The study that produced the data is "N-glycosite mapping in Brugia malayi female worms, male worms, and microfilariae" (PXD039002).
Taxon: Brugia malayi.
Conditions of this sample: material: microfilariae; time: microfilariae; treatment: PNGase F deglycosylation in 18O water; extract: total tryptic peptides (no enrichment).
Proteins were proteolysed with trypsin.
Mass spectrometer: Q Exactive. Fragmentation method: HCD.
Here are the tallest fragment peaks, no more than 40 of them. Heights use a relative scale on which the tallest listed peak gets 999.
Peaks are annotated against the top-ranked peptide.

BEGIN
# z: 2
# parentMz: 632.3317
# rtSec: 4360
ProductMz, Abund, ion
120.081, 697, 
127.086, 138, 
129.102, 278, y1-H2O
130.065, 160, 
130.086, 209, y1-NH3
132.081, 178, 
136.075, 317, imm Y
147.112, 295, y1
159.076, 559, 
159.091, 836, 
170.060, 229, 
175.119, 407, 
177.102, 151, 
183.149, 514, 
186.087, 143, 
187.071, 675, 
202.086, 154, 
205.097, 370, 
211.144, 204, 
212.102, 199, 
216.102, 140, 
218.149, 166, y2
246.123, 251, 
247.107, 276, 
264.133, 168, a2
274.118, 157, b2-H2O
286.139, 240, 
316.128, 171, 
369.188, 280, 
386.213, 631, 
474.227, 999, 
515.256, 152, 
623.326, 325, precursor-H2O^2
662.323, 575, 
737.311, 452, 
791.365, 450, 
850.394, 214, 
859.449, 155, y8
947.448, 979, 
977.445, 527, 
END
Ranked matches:
1. QYLNDALDLAK, 90%
Molecular formula: C56H90N14O19; Calculated mass: 1262.6507 Da; Mass error: -1.4 ppm; Bonds covered: 3 of 10; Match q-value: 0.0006; Source protein: Uridine 5'-monophosphate synthase (bma-umps-1, A0A0J9Y162); Observed mass: 1262.649 Da; Order taken from the database: Q1-L3, N4-L9
Probable second peptide in the scan: DAVWEFEPNR, 2+, precursor 631.79. Ions: 175.119 = y1, 187.071 = b2, 286.139 = b3, 386.213 = y3, 515.256 = y4, 662.323 = y5, 791.365 = y6, 977.445 = y7